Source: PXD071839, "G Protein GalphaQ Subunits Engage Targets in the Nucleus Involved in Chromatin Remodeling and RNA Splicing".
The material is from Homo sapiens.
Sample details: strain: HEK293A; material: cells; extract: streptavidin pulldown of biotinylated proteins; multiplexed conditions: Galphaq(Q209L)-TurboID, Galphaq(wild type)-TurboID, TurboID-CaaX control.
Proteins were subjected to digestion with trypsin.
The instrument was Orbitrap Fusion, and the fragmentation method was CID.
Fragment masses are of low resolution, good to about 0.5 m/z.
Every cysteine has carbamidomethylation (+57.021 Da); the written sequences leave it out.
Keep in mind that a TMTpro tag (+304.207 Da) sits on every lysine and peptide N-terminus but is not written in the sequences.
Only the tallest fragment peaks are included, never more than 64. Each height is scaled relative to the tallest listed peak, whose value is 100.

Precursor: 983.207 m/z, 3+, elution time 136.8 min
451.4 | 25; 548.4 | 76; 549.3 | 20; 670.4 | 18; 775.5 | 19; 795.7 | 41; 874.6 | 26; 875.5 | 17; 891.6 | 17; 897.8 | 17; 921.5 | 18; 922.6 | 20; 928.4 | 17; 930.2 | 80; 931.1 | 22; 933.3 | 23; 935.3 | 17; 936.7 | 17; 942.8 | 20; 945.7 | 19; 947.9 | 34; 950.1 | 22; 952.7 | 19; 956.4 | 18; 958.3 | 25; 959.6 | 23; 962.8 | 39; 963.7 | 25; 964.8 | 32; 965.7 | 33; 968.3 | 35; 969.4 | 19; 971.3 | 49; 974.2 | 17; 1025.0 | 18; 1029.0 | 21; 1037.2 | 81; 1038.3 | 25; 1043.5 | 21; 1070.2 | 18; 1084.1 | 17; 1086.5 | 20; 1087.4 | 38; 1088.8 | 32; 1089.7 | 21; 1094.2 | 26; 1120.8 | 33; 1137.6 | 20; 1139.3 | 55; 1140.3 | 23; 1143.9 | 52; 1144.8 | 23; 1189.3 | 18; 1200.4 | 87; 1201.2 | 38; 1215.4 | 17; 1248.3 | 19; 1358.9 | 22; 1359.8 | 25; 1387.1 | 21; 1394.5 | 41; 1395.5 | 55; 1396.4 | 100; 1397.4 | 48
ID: FSMPGFKGEGPDVDVNLPK selected as M+1
Certainty: 70%
Competing matches: FSMPGFKGEGPDVDVN[Deamidated]LPK, probability 10%; anything else, probability 20%
Deamidation and a 13C precursor both add about 1 Da.
Neutral mass: 2946.599 Da (M+1 peak)
Ion assignments for the first candidate: 451.4 -> y1, 548.4 -> y2, 549.3 -> y2 13C, 670.4 -> b3, 775.5 -> y4, 795.7 -> b9^2, 874.6 -> y5, 875.5 -> y5 13C, 930.2 -> b12^2, 1037.2 -> b14^2, 1086.5 -> b15^2, 1088.8 -> y7, 1089.7 -> y7 13C, 1139.3 -> y16^2, 1143.9 -> b16^2, 1200.4 -> b17^2, 1248.3 -> y18^2